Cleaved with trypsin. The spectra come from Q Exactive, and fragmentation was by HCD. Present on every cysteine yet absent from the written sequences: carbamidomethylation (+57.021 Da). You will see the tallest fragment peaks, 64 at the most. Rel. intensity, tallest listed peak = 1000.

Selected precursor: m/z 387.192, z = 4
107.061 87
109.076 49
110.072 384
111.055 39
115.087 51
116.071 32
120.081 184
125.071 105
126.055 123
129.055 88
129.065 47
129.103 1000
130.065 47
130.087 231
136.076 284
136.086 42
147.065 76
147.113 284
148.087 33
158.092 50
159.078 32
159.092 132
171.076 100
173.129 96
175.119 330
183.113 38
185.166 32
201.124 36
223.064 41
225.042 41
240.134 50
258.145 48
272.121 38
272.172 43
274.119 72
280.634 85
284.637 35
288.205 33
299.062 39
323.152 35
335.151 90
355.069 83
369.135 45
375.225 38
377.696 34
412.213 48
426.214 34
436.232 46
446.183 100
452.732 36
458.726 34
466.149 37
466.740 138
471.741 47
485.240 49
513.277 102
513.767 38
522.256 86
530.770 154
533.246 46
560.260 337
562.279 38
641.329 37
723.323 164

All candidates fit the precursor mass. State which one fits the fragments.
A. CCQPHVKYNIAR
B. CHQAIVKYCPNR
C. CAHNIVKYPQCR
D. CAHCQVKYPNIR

C: CAHNIVKYPQCR.

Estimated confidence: 0.99
Ions assigned:
- 110.072: imm(H)
- 136.076: imm(Y)
- 158.092: y1-NH3
- 175.119: y1
- 272.121: y4-NH3++
- 280.634: y4++
- 335.151: y2
- 369.135: b3
- 412.213: b7++
- 426.214: y6++
- 436.232: internal AHNI
- 446.183: y3-NH3
- 466.149: b4-NH3
- 485.240: b8-NH3++
- 560.260: y4
- 723.323: y5